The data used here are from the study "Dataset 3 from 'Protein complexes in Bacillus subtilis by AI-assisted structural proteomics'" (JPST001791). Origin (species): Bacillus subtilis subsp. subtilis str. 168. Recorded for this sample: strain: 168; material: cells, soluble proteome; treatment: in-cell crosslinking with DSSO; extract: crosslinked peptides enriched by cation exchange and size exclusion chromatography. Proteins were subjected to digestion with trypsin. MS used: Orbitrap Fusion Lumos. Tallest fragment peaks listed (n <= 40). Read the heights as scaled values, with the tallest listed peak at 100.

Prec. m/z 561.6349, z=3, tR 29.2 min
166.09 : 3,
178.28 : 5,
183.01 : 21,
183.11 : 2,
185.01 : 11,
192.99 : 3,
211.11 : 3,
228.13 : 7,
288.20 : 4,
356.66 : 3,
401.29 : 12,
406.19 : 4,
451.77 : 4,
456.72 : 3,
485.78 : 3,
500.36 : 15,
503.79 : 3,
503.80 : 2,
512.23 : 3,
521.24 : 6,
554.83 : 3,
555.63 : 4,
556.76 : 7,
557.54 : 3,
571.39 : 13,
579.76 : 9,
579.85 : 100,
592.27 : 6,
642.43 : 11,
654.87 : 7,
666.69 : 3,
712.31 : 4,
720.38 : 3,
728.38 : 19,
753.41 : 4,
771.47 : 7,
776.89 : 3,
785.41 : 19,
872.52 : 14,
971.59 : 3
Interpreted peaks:
288.20 y2
401.29 y3
500.36 y4
571.39 y5
642.43 y6
771.47 y7
872.52 y8
971.59 y9
554.83 y10^2
654.87 y12^2
728.38 y13^2
785.41 y14^2
228.13 b2
712.31 b6
356.66 b6^2
406.19 b7^2
456.72 b8^2
521.24 b9^2
556.76 b10^2
592.27 b11^2
753.41 y14-64^2
776.89 y14-17^2
211.11 b2-17
512.23 b9-18^2
555.63 p-18^3
Peptide: LNM(+15.99)AEHVTEAAVIIR
Certainty: secure, 99%
Monoisotopic mass: 1681.8821 Da | Precursor mass error: +0.4 ppm | Cleavages seen: 12 of 14 | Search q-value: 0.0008 | From protein: Surfactin synthase subunit 2 (srfAB, Q04747) | Protein positions: 877-891 | Taxon: Bacillus subtilis | Precursor neutral mass: 1681.883 Da | Stretches of unproven order: A4-E5, I14-R15